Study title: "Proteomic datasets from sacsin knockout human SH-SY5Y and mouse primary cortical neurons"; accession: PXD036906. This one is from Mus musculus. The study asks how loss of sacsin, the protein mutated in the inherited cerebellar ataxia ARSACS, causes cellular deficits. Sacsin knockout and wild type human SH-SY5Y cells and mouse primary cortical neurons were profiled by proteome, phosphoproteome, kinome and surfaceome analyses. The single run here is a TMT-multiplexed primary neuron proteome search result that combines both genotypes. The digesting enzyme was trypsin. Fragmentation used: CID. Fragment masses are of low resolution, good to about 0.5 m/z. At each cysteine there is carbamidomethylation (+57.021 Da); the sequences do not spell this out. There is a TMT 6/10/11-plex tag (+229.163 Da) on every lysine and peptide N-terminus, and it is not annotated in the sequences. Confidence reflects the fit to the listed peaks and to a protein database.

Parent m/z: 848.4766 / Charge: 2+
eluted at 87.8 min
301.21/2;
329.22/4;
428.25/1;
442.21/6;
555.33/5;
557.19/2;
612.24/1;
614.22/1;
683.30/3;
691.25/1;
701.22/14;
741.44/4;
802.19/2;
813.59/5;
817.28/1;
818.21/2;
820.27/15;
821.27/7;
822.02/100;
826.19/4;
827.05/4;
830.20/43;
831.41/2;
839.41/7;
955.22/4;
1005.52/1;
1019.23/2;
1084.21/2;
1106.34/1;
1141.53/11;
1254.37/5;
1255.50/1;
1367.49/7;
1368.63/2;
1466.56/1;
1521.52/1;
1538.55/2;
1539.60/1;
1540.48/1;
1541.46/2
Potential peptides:
1. VLLGETYTGTSVAR (99%)
Modifications: only the fixed ones
Elemental formula: C72[13C]4H127N18[15N]O24
Error: -1.1 ppm
Share of listed intensity explained: 21%
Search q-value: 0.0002
Protein match: Serine/threonine-protein kinase LMTK2 (Lmtk2, Q3TYD6)
Location: 150-163
Order taken from the database: G4-E5, T6-Y7, T8-R14
Assignments: 329.22 b1, 442.21 b2, 555.33 b3, 741.44 b5, 839.41 prec-H2O 2+, 955.22 y9, 1005.52 b7, 1141.53 y11, 1254.37 y12, 1255.50 y12 isotope, 1367.49 y13, 1368.63 y13 isotope